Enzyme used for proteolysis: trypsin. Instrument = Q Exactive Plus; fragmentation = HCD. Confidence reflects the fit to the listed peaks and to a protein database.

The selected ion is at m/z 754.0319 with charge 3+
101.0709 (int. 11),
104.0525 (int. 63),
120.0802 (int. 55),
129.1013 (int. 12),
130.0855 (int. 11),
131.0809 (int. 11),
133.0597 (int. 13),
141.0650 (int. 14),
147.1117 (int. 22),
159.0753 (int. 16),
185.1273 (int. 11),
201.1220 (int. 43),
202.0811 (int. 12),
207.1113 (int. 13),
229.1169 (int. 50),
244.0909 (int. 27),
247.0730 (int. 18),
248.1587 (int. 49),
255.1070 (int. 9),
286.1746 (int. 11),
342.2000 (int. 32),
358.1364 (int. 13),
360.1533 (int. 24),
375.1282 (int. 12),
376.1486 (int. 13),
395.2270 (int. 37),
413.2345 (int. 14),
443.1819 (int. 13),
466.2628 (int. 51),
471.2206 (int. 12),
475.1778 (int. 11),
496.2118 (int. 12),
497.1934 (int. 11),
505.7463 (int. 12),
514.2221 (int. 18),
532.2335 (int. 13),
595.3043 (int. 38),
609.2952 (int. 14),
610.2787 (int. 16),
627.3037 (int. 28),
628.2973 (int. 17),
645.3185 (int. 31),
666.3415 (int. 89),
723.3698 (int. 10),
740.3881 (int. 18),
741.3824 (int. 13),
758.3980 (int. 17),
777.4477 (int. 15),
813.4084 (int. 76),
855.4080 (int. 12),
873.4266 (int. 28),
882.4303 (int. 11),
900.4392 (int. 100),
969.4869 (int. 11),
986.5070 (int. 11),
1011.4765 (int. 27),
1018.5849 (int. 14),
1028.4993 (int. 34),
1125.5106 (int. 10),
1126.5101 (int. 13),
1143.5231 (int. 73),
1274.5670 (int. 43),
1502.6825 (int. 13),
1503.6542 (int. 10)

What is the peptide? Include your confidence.
GTNSTALIDIMDQSFAEAFTK (99%)

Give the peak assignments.
y(8) at 900.4392; y(6) at 666.3415; y(7) at 813.4084; y(10) at 1143.5231; imm. M at 104.0525; imm. F at 120.0802; y(4) at 466.2628; int. ID at 229.1169; y(2) at 248.1587; y(11) at 1274.5670; int. ID-CO at 201.1220; y(5) at 595.3043; y(3) at 395.2270; y(9) at 1028.4993; int. LID at 342.2000; b(7) at 645.3185; b(9) at 873.4266; b(7)-H2O at 627.3037; int. DQ at 244.0909; y(9)-NH3 at 1011.4765; b(4) at 360.1533; y(1) at 147.1117; b(6)-H2O at 514.2221; b(8)-H2O at 740.3881; int. MD at 247.0730; b(8) at 758.3980; b(2) at 159.0753; int. ALID at 413.2345; b(2)-H2O at 141.0650; b(6) at 532.2335; y(13) at 1502.6825; y(10)-H2O isotope at 1126.5101; b(5)-H2O at 443.1819; y(1)-H2O at 129.1013; y(9)-H2O(2+) at 505.7463; int. MDQ at 375.1282; int. NS at 202.0811; b(9)-H2O at 855.4080; y(1)-NH3 at 130.0855; a(2) at 131.0809; imm. Q at 101.0709; b(10)-NH3 at 969.4869; b(10) at 986.5070; int. AL at 185.1273; int. TAL at 286.1746; y(8)-H2O at 882.4303; y(10)-H2O at 1125.5106; b(3)-H2O at 255.1070

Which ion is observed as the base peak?
Assignment for m/z 900.4392: y(8), i.e. the last 8 residues (SFAEAFTK), charge 1+.

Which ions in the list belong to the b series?
b2, b4, b6, b7, b8, b9 and b10.

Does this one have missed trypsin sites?
Missed cleavages: none.